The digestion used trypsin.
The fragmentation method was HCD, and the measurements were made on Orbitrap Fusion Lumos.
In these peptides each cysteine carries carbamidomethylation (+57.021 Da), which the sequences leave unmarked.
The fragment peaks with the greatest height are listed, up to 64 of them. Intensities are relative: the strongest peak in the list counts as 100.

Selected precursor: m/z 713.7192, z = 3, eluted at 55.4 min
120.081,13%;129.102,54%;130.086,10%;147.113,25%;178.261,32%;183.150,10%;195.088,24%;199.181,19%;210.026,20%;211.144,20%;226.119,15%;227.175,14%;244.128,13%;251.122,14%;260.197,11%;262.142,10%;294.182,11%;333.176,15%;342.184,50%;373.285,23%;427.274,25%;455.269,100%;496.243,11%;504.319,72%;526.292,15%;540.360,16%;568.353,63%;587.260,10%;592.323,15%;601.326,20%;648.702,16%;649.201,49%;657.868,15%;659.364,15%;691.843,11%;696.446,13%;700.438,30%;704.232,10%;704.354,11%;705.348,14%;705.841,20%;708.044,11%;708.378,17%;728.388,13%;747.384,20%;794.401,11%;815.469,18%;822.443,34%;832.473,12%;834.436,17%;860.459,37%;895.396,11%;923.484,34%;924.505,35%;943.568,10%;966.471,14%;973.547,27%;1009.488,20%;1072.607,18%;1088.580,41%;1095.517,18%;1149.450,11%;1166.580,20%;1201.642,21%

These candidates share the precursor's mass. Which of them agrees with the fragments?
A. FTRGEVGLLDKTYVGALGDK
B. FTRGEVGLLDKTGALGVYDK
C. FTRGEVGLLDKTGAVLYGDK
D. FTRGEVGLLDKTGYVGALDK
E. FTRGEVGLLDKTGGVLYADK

The peptide is FTRGEVGLLDKTGGVLYADK (E). Per candidate, the matched b and y ions number 10 for A, 10 for B, 10 for C, 10 for D and 12 for E.

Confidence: 99%
Matched peaks: 129.102 [y1-H2O], 1088.580 [b10], 860.459 [b8], 822.443 [y8], 923.484 [y9], 973.547 [b9], 147.113 [y1], 747.384 [b7], 708.378 [precursor-NH3(3+) iso1], 526.292 [y10(2+)], 659.364 [b12(2+)], 333.176 [y3], 244.128 [y2-H2O], 120.081 [Imm-F], 832.473 [a8], 496.243 [y4], 708.044 [precursor-NH3(3+)], 130.086 [y1-NH3], 262.142 [y2]